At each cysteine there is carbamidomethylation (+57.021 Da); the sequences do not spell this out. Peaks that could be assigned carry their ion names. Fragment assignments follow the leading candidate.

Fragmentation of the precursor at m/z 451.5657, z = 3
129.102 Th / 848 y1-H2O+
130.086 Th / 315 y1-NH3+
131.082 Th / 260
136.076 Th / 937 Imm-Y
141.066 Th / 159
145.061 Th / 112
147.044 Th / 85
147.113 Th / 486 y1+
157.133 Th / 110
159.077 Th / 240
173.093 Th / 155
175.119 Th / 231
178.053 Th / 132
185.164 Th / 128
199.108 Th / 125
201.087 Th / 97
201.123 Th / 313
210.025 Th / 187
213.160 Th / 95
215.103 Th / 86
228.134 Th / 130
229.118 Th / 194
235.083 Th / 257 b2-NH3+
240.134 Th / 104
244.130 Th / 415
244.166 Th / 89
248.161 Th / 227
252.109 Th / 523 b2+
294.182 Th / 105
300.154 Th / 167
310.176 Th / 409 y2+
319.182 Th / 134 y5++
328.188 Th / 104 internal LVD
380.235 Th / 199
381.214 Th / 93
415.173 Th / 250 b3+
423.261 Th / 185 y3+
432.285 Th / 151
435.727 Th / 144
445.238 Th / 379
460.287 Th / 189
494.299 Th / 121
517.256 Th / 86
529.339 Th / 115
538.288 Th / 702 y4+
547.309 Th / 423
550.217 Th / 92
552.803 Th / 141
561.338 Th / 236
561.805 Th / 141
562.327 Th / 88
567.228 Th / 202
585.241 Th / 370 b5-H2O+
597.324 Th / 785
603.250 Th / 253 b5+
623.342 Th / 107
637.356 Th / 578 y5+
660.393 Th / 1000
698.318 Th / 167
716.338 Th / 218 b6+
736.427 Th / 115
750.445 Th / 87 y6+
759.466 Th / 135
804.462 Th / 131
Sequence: NHYSTLVDIYK
Probability correct: 0.99
Formula: C62H93N15O19; Matched intensity: 42%; Bond coverage: 8 of 10; Order not shown by the fragments: N1-H2, S4-T5
Probably mixed in: SGVIDALTK [z=2] - b2+ 145.061, b3+ 244.130, y2+ 248.161, y4+ 432.285, y5+ 547.309, y6+ 660.393, y7+ 759.466

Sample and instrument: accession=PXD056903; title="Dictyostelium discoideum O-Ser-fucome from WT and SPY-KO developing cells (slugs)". The origin of the sample is Dictyostelium discoideum. Conditions of this sample: strain: AX3; genotype: wild type; treatment: immunoprecipitation with anti-O-Ser-fucose antibody; extract: anti-FOS immunoprecipitate. Peptides were produced with trypsin as the protease. The peptide ions were fragmented by HCD; the mass spectrometer was Q Exactive Plus.